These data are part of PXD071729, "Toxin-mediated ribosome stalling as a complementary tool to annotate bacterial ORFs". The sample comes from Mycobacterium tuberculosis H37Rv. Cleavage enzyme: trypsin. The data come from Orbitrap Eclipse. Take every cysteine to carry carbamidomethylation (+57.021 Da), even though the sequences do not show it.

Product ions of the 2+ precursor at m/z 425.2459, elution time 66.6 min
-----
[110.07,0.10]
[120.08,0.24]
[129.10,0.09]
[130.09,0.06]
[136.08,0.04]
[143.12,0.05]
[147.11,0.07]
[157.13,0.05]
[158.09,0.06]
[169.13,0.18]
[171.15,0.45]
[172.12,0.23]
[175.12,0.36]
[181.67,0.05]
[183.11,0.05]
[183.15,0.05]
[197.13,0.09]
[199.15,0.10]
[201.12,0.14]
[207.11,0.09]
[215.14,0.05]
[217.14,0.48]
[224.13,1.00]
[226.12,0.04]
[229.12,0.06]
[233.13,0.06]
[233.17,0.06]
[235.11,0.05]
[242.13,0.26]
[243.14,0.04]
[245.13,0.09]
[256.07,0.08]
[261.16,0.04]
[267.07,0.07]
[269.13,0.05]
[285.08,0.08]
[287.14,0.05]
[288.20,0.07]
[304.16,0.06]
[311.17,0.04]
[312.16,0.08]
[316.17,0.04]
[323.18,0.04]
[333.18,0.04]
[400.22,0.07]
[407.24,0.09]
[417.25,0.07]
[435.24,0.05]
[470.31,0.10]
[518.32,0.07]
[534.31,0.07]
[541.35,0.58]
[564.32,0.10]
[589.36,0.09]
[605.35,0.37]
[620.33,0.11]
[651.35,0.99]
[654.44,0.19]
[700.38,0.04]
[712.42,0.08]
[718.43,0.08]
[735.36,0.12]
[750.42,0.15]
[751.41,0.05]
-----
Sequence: VVSFLER
Probability correct: 99%
Modifications: none; Chemical formula: C39H64N10O11; Bond coverage: 6 of 6; Source protein: Exopolysaccharide phosphotransferase CpsY (cpsY, P9WGD1); Position in protein: 494-500; Protein's organism: Mycobacterium tuberculosis; Residues the ladder does not order: none
Annotation: 120.08 is immonium F | 158.09 is y1-NH3+ | 171.15 is a2+ | 175.12 is y1+ | 199.15 is b2+ | 287.14 is y2-NH3+ | 304.16 is y2+ | 400.22 is y3-NH3+ | 417.25 is y3+ | 564.32 is y4+ | 651.35 is y5+ | 750.42 is y6+